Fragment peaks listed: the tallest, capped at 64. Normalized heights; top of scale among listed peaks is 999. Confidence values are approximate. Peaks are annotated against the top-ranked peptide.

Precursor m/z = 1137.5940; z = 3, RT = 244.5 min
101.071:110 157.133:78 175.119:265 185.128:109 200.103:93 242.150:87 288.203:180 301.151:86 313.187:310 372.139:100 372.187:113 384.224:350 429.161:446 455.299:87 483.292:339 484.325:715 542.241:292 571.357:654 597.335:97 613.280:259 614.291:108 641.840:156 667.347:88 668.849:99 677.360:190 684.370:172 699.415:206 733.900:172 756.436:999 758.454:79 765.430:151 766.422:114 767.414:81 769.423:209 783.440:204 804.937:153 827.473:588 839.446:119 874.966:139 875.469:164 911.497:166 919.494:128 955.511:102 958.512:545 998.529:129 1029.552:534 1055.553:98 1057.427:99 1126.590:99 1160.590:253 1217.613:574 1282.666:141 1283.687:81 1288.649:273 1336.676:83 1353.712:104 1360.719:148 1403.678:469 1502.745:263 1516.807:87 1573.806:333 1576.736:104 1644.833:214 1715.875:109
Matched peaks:
175.119,y1
288.203,y2
484.325,y4
571.357,y5
699.415,y6
756.436,y7
827.473,y8
958.512,y9
1029.552,y10
1160.590,y11
1217.613,y12
1288.649,y13
1403.678,y14
1502.745,y15
1644.833,y17
185.128,b2
313.187,b3
384.224,b4
483.292,b5
597.335,b6
684.370,b7
783.440,b8
911.497,b9
998.529,b10
1055.553,b11
1282.666,b13
1353.712,b14
667.347,b7-NH3
765.430,b8-H2O
1336.676,b14-NH3
157.133,a2
455.299,a5
200.103,int QA
242.150,int LQ
301.151,int VNS
372.187,int AVNS
101.071,immonium Q
Possible sequences: {"ALQAVNSVQSGNLALAASAAAVDAGMAMAGQSPVLR": "almost certain, 99%"}
Molecular formula: C143H244N44O48S2; Calculated mass: 3409.7446 Da; Precursor error: +4.6 ppm; Intensity explained: 70%; Protein: Polypyrimidine tract-binding protein 1 (PTBP1, P26599); Position in protein: 150-185; Measured neutral mass: 3409.760 Da

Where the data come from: The analysed material came from Homo sapiens. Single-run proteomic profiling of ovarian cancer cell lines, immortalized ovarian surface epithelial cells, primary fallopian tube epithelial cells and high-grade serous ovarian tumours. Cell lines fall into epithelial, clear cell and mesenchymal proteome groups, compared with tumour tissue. The sample: material: cell line; strain: DOV13. The peptide ions were fragmented by HCD.